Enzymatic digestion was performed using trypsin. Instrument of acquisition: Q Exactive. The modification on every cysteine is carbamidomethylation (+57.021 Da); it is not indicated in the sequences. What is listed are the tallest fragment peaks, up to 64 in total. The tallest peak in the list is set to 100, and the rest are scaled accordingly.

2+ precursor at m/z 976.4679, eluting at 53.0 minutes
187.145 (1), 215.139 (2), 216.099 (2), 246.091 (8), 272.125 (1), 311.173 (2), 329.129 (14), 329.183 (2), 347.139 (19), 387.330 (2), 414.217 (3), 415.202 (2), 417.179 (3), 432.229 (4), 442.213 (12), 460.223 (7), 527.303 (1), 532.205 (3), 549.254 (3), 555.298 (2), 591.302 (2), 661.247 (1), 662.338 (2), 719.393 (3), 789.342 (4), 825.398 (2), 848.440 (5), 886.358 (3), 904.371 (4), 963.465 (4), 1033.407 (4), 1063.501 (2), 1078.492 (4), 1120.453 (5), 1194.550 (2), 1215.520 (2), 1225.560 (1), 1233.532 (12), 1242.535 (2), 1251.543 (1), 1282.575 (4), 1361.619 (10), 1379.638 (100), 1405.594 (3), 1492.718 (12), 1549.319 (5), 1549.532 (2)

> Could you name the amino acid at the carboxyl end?
Lysine (K).

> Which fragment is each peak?
591.30: y5
719.39: y6
848.44: y7
963.47: y8
1078.49: y9
1225.56: y10
1282.58: y11
1379.64: y12
1492.72: y13
246.09: b2
347.14: b3
460.22: b4
329.13: b3-H2O
442.21: b4-H2O
555.30: b5-H2O
432.23: a4
187.15: internal-TI-CO
215.14: internal-TI
216.10: internal-NT
311.17: internal-NTI-H2O
329.18: internal-NTI
417.18: internal-PGFD
532.21: internal-PGFDD
661.25: internal-PGFDDE

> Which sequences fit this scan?
1. MNTIIPGFDDEKDESLK (confidence 99%)
Looks chimeric with: EAAFQYCEQYLTDEGK/2 at m/z 976.43, with b3 272.13, y5 549.25, y6 662.34, y7 825.40, y10 1242.54, y11 1405.59